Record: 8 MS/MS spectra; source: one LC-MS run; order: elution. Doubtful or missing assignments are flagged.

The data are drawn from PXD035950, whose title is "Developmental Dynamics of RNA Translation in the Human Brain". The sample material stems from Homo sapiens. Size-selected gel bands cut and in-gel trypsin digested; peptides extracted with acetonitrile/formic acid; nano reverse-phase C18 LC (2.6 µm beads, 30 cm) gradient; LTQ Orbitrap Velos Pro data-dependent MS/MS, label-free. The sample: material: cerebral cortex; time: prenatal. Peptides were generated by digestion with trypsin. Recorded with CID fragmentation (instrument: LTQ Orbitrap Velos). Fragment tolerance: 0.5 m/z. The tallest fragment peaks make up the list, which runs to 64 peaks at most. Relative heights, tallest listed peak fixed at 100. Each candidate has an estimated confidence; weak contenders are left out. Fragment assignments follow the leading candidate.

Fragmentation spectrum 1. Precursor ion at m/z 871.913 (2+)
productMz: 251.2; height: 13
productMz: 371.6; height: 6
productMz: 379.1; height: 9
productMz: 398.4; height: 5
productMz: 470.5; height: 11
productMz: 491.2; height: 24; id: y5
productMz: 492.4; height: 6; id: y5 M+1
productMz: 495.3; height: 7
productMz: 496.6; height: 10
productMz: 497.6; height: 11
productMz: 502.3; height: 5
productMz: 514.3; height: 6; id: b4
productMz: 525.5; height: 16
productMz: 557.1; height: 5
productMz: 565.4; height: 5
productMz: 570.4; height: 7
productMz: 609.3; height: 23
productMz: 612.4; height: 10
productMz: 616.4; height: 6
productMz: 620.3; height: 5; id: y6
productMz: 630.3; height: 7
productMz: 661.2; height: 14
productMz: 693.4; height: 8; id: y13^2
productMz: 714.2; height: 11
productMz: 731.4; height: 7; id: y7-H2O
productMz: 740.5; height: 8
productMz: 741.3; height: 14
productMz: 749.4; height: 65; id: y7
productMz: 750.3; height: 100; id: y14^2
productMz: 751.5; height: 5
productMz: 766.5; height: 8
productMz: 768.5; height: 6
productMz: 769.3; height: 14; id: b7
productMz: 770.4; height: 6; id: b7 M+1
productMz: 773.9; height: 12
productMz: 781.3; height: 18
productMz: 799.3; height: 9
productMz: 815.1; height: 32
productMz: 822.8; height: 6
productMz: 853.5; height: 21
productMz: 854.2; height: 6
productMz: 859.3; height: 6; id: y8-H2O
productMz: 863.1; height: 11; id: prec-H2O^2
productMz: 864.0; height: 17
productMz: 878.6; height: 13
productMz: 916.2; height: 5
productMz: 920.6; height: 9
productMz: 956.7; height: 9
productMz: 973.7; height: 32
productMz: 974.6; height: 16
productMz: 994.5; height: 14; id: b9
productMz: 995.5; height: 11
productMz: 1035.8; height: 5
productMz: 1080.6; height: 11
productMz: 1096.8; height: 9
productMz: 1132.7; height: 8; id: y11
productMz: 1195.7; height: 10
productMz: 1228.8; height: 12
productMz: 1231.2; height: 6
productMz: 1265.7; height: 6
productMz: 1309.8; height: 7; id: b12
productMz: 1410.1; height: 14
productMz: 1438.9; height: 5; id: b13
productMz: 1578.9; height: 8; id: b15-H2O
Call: EDLRPSAPQQ(+0.98)EGEASK (confidence 0.65); else EDLRPSAPQ(+0.98)QEGEASK (confidence 0.35)

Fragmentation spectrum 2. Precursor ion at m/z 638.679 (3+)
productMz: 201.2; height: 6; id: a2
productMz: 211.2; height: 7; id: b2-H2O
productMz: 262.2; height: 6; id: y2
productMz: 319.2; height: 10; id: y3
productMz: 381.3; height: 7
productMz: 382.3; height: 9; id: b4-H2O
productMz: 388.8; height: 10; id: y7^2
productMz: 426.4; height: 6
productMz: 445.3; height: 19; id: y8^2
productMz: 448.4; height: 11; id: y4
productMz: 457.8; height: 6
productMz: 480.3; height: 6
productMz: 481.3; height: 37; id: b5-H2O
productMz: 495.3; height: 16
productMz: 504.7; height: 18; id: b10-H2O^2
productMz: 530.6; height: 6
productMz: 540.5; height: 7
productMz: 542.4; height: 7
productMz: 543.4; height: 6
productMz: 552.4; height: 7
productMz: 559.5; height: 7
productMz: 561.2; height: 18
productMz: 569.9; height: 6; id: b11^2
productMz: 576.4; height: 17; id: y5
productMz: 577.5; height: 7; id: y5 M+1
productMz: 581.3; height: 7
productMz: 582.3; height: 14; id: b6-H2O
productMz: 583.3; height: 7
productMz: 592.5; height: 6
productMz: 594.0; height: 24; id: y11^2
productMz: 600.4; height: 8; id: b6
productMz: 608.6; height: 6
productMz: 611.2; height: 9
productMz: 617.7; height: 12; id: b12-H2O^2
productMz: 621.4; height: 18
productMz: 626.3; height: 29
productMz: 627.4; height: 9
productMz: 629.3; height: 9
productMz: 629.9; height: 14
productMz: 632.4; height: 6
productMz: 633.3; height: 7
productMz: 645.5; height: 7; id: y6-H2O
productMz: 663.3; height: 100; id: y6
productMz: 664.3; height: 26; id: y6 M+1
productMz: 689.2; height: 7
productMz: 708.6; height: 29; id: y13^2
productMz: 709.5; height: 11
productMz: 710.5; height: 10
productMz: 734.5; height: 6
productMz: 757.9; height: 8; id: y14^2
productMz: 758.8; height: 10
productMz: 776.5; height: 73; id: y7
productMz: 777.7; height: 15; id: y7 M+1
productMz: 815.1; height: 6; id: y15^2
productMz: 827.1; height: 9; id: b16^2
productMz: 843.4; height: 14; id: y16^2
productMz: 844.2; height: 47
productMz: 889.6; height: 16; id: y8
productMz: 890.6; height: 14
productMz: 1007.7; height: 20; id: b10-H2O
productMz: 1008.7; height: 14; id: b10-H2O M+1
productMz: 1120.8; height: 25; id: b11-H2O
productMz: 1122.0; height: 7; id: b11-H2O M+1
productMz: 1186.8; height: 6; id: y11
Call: Q(+0.98)VGNVTKPTVIISQEGDK (confidence 0.50); else QVGN(+0.98)VTKPTVIISQEGDK (confidence 0.25)

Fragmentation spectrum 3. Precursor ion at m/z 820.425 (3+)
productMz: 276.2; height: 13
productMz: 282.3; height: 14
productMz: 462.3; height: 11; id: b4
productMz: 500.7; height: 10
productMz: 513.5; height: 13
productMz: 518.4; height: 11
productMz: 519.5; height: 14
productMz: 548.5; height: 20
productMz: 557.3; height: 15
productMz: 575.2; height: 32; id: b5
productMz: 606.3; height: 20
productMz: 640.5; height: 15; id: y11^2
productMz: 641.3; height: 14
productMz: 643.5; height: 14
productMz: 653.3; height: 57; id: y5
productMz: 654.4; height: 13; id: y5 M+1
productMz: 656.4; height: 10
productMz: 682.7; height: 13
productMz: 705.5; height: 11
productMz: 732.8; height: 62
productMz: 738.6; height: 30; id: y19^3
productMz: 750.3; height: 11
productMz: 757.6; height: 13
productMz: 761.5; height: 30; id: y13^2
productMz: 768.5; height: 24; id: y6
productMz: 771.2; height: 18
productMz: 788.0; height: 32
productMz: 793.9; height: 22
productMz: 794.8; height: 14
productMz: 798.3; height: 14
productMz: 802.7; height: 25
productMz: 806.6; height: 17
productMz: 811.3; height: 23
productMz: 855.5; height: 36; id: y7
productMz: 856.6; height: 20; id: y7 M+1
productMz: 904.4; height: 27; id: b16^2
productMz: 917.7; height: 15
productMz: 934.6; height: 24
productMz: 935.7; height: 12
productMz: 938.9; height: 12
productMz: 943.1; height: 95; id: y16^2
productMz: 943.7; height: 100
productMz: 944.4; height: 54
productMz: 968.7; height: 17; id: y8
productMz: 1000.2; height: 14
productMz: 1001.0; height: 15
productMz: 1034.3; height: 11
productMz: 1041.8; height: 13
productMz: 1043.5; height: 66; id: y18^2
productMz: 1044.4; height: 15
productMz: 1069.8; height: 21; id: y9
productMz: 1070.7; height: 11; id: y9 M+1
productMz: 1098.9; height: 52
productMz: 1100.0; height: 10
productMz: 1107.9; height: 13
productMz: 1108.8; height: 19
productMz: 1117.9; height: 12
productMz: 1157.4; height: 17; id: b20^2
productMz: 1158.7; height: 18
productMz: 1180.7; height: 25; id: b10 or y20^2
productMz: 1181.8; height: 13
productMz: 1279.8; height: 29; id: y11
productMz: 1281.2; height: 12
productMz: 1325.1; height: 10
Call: VFQSLPHENKPLTLSN(+0.98)YQTNK (confidence 0.75); else VFQSLPHENKPLTLSNYQ(+0.98)TNK (confidence 0.15); else VFQSLPHENKPLTLSNYQTN(+0.98)K (confidence 0.05)

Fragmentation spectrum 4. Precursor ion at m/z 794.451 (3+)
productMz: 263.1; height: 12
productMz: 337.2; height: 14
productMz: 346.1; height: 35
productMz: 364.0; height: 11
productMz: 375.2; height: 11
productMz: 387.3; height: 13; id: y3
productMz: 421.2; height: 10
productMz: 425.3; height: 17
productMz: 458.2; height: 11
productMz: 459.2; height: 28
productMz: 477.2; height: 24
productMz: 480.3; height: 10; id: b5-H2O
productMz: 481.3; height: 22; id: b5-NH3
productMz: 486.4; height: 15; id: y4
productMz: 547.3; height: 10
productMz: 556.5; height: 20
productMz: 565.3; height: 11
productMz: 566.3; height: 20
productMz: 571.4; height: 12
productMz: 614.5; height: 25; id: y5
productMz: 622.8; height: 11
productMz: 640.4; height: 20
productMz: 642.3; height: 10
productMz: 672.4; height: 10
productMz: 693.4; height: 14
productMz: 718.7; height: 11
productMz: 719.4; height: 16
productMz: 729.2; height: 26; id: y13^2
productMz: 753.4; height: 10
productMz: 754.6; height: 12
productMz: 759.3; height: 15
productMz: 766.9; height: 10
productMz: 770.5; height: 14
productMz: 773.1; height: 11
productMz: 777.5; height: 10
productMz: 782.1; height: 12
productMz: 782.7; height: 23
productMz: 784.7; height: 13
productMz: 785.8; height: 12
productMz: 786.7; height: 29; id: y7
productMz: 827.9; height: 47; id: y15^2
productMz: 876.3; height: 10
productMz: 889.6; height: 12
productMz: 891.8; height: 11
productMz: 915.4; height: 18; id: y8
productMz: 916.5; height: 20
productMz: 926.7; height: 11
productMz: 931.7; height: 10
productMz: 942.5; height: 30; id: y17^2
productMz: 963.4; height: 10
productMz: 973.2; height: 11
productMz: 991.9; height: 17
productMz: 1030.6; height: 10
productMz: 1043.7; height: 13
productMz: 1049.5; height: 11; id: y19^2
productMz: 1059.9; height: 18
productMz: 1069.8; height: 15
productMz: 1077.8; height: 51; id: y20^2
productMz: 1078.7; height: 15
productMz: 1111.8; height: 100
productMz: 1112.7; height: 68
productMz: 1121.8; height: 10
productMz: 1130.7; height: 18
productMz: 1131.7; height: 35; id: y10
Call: QVGNVTKPTVIISQ(+0.98)EGDKVVIR (confidence 0.90)

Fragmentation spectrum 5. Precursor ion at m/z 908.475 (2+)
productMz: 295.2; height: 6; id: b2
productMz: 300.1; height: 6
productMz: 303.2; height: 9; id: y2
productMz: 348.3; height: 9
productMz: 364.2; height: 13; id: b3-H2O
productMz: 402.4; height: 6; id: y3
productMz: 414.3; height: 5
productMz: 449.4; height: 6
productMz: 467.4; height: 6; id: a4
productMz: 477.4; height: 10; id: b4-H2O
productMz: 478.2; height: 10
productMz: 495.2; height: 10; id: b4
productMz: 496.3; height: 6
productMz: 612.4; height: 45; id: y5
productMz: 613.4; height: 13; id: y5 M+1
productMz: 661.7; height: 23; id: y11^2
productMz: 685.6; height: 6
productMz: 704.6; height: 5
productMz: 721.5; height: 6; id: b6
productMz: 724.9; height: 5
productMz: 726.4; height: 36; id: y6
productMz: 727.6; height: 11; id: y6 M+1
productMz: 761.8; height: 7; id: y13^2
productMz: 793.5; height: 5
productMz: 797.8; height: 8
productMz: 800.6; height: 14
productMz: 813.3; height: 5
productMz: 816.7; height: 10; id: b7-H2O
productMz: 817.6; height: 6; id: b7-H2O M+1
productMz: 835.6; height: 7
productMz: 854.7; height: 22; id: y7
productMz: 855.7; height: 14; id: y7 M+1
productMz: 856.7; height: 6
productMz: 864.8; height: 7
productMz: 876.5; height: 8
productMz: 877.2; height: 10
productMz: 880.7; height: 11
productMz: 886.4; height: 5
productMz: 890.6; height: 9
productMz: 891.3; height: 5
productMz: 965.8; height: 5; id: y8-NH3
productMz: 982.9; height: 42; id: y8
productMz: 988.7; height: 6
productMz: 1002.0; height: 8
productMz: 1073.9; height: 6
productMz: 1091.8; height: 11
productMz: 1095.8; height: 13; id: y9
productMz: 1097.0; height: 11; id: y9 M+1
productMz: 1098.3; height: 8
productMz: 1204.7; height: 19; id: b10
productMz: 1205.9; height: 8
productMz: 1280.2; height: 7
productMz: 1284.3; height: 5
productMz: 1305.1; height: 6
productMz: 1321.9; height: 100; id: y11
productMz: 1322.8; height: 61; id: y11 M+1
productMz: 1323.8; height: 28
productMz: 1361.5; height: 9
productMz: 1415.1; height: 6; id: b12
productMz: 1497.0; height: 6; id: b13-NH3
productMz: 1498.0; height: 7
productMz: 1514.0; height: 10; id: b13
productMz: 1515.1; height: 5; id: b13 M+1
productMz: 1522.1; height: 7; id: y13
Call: FM(+15.99)SLPELQQNPLVQR (confidence 0.99)

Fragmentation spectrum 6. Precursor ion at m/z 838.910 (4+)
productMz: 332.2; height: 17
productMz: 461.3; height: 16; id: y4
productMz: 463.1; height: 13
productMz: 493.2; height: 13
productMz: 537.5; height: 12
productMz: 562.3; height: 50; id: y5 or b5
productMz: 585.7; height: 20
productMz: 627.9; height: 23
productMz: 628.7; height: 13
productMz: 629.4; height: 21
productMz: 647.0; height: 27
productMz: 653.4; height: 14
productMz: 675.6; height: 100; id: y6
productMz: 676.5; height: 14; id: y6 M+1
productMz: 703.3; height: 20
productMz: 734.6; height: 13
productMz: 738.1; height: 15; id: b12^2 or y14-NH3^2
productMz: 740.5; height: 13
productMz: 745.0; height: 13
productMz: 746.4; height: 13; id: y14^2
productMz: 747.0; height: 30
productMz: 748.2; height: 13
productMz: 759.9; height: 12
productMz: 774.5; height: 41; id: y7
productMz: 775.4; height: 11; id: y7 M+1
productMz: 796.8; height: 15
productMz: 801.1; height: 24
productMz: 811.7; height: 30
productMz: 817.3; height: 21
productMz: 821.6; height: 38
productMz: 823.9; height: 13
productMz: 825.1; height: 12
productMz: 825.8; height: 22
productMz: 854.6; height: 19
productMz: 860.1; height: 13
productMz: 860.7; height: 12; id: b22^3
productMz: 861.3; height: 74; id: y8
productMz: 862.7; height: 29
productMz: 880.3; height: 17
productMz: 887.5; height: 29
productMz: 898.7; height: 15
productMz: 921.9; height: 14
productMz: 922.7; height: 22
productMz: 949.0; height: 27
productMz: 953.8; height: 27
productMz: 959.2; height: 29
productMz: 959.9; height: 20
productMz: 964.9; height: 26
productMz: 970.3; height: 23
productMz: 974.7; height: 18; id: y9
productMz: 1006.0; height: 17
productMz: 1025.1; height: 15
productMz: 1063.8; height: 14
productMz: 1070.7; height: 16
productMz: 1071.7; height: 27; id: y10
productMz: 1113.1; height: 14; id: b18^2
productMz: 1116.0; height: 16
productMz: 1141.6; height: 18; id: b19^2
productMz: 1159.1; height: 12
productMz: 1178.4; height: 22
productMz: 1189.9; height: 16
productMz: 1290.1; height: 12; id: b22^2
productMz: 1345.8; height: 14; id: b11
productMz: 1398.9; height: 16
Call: SEM(+15.99)TPEELQKREEEEFN(+0.98)TGPLSVLTQSVK (confidence 0.45); else SEM(+15.99)TPEELQ(+0.98)KREEEEFNTGPLSVLTQSVK (confidence 0.30)

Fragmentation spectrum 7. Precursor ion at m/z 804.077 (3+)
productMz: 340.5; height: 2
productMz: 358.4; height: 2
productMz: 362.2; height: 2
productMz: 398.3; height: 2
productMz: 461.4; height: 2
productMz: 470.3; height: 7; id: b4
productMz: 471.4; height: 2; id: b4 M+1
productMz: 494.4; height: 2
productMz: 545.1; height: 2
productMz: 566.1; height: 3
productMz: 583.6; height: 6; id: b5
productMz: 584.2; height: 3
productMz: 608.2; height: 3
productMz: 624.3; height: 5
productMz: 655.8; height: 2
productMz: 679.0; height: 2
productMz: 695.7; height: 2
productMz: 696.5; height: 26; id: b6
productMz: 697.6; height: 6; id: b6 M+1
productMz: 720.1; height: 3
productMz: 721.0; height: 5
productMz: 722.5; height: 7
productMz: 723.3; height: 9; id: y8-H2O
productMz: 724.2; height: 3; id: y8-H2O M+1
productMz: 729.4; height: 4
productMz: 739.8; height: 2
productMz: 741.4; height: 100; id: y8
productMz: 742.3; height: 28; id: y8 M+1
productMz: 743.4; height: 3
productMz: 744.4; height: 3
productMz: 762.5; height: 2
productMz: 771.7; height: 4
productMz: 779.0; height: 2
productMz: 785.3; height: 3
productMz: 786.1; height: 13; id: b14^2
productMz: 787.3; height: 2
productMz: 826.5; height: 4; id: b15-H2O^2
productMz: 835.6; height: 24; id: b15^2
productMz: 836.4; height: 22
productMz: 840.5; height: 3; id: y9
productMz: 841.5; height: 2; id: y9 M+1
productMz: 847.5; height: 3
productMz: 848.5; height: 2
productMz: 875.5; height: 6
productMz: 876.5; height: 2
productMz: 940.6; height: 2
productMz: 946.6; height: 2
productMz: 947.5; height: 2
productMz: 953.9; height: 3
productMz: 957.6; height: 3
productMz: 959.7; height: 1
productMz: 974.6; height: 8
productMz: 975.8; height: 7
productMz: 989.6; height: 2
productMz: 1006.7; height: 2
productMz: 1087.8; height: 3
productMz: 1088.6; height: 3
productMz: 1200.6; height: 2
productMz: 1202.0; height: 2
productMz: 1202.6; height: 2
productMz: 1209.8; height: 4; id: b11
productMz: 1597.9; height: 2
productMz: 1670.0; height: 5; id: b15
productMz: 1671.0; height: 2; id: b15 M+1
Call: LDQILLN(+0.98)GNNITM(+15.99)LVPGGEGPEV (confidence 0.50); else LDQ(+0.98)ILLNGNNITM(+15.99)LVPGGEGPEV (confidence 0.15); else LDQILLNGNN(+0.98)ITM(+15.99)LVPGGEGPEV (confidence 0.05); else LDQILLNGN(+0.98)NITM(+15.99)LVPGGEGPEV (confidence 0.05)

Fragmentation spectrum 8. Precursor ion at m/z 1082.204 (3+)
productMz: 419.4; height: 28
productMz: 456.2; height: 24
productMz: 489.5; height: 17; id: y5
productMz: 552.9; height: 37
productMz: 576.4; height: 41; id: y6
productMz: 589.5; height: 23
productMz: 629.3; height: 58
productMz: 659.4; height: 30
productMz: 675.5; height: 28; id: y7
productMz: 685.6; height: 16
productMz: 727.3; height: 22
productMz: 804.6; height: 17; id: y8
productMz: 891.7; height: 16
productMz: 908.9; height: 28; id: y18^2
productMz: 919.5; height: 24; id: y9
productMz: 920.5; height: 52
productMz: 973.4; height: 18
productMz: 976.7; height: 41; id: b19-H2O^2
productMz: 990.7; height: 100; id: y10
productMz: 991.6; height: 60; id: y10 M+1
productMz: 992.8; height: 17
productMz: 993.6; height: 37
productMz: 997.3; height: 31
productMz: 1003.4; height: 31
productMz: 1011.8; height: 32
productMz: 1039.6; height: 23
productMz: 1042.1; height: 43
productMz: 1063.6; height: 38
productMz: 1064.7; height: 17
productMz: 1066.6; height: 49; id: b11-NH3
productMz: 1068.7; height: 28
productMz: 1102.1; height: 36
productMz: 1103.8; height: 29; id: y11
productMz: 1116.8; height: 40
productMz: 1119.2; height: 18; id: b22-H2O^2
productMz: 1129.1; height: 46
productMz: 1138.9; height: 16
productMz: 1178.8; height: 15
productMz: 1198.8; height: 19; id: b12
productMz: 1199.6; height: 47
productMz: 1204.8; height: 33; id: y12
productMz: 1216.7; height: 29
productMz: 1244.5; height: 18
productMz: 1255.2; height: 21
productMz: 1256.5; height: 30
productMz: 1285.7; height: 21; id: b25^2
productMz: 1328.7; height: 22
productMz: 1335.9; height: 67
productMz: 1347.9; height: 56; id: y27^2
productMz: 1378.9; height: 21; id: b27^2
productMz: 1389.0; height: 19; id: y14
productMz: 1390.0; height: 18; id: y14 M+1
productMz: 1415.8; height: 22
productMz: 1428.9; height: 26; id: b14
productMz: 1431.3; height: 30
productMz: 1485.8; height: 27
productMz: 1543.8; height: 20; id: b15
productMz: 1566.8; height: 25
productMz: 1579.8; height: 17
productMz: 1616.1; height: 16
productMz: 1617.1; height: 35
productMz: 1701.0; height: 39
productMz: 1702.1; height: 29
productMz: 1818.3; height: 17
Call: HLSNVSSTGSIDMVDSPQ(+0.98)LATLADEVSASLAK (confidence 0.45); else HLSN(+0.98)VSSTGSIDMVDSPQLATLADEVSASLAK (confidence 0.25); else HLSNVSSTGSIDMVDSPQLATLADEVSASLAK picked at isotope +1 (confidence 0.10)